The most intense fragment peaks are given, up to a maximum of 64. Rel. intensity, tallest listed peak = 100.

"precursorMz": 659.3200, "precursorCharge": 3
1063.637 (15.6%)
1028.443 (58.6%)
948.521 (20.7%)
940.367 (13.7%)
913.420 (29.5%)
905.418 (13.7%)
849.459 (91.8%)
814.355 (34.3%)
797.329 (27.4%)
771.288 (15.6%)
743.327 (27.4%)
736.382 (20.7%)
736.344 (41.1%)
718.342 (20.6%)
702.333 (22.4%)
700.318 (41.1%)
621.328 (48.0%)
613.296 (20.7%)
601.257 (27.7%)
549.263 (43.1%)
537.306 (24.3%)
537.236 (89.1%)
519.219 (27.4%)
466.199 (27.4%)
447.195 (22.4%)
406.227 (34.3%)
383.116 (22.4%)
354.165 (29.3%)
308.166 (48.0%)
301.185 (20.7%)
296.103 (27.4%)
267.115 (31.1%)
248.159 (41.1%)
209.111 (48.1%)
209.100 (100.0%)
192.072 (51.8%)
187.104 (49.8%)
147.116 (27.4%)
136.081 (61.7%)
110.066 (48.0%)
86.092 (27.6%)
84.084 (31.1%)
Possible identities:
- AHVNDYNVDVIDSQSATK, probability 0.99
Mods: none | Chemical formula: C83H130N24O32 | Theoretical neutral mass: 1974.9283 Da | Error: +5.0 ppm | Explained intensity: 43%
Peak labels: 209.100 (b2), 248.159 (y2), 301.185 (y3-H2O), 308.166 (b3), 406.227 (y4), 466.199 (internal HVND), 537.236 (b5), 621.328 (y6), 700.318 (b6), 718.342 (y7-H2O), 736.344 (y7), 797.329 (b7-NH3), 814.355 (b7), 913.420 (b8), 1028.443 (b9)

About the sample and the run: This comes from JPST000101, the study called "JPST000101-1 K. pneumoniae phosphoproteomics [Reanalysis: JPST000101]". Species: Klebsiella pneumoniae. Digested with trypsin. Instrument of acquisition: TripleTOF 5600.